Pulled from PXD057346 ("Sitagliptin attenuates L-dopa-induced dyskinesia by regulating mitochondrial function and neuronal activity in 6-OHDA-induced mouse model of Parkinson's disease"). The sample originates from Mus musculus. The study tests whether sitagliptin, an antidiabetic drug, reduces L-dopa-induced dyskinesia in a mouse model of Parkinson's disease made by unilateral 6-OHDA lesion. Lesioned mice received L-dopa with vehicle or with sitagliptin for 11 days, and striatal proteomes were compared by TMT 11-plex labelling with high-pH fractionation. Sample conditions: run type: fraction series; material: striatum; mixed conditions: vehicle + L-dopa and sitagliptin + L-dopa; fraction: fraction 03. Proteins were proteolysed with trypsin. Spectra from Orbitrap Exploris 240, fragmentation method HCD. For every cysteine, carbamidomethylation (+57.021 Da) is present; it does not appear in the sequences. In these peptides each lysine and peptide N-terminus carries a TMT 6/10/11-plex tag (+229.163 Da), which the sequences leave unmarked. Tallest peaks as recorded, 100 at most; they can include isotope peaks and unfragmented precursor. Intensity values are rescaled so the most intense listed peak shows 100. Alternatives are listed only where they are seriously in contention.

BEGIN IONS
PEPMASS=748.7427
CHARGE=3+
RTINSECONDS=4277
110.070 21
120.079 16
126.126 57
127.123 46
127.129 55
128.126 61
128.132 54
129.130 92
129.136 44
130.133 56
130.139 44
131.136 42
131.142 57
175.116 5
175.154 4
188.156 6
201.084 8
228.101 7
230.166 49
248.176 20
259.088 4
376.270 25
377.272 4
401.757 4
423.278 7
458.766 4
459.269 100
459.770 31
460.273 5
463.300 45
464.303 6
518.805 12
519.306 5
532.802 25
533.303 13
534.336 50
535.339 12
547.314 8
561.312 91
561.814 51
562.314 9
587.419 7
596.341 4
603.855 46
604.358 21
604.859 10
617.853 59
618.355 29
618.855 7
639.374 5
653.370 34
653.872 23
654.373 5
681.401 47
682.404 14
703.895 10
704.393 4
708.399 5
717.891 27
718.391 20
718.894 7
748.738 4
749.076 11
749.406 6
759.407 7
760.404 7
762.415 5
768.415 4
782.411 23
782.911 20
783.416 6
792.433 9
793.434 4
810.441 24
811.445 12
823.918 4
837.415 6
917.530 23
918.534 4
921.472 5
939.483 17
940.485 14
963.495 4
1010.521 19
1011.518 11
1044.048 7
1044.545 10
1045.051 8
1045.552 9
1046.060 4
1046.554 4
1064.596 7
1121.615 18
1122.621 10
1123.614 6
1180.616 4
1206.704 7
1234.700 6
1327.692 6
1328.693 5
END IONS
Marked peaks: 376.270 [y1 +K]; 463.300 [y2 +S]; 534.336 [y3 +A]; 681.401 [y4 +F]; 810.441 [y5 +E]; 939.483 [y6 +E]; 1010.521 [y7 +A]; 1180.616 [y9 +GL]; 1327.692 [y10 +F]; 587.419 [b1 +K]; 401.757 [b3²⁺ +TN]; 917.530 [b4 +D]; 459.269 [b4²⁺]; 1064.596 [b5 +F]; 532.802 [b5²⁺]; 1121.615 [b6 +G]; 561.312 [b6²⁺]; 1234.700 [b7 +L]; 617.853 [b7²⁺]; 653.370 [b8²⁺ +A]; 717.891 [b9²⁺ +E]; 782.411 [b10²⁺ +E]; 792.433 [y5-H2O]; 921.472 [y6-H2O]; 1206.704 [a7]; 748.738 [prec³⁺]; 201.084 [AE internal]; 259.088 [EE internal]; 120.079 [imm(F)]; 230.166 [cleaved tag]; 126.126 [tag reporter]; 127.123 [tag reporter]; 127.129 [tag reporter]; 128.126 [tag reporter]; 128.132 [tag reporter]; 129.130 [tag reporter]; 129.136 [tag reporter]; 130.133 [tag reporter]; 130.139 [tag reporter]; 131.136 [tag reporter]; 131.142 [tag reporter]; 377.272 [y1 13C]; 459.770 [b4²⁺ 13C]; 460.273 [b4²⁺ 13C2]; 464.303 [y2 13C]; 533.303 [b5²⁺ 13C]; 535.339 [y3 13C]; 561.814 [b6²⁺ 13C]; 562.314 [b6²⁺ 13C2]; 618.355 [b7²⁺ 13C]; 618.855 [b7²⁺ 13C2]; 653.872 [b8²⁺ 13C]; 654.373 [b8²⁺ 13C2]; 682.404 [y4 13C]; 718.391 [b9²⁺ 13C]; 718.894 [b9²⁺ 13C2]; 749.076 [prec³⁺ 13C]; 749.406 [prec³⁺ 13C2]; 782.911 [b10²⁺ 13C]; 783.416 [b10²⁺ 13C2]; 793.434 [y5-H2O 13C]; 811.445 [y5 13C]; 918.534 [b4 13C]; 940.485 [y6 13C]; 1011.518 [y7 13C]; 1122.621 [b6 13C]; 1328.693 [y10 13C]
Leading candidate: KTNDFGLAEEFASK (0.99)
Mods: only the fixed ones
Formula: C93[13C]12H165N20[15N]3O30
Error: -15.3 ppm
Share of listed intensity explained: 86%
Cleavages seen: 12 of 13
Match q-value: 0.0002
Taxon: Mus musculus
Precursor neutral mass: 2243.206 Da
Order not fixed by the main ion series: T2-N3